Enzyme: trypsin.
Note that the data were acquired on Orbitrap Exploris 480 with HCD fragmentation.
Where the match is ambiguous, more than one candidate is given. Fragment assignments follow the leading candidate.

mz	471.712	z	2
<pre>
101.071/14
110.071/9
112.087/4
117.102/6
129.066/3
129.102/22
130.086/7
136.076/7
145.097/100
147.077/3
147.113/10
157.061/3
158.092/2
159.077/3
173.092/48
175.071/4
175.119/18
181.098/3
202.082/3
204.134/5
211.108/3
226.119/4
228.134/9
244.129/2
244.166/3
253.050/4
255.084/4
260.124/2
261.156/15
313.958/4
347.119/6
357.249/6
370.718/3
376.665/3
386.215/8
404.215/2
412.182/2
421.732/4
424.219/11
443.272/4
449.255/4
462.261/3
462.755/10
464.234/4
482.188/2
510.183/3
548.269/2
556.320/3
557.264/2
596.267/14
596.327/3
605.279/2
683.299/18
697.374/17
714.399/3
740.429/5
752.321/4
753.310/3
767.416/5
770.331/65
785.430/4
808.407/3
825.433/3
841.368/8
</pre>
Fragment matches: 147.11 (y1 +K), 261.16 (y2 +N), 424.22 (y3 +Y), 596.27 (y5 +GD), 683.30 (y6 +S), 770.33 (y7 +S), 841.37 (y8 +A), 173.09 (b2 +TA), 260.12 (b3 +S), 129.10 (y1-18), 130.09 (y1-17), 244.13 (y2-17), 752.32 (y7-18), 753.31 (y7-17), 376.67 (y7-18(2+)), 412.18 (y8-18(2+)), 145.10 (a2), 147.08 (int(SS-28)), 157.06 (int(SS-18)), 159.08 (int(AS)), 175.07 (int(SS)), 347.12 (int(SSGD)), 136.08 (imm Y)
Sequence: TASSGDYNK
Confidence in the match: 99%
Cleavages seen: 7 of 8 | Order taken from the database: G5-D6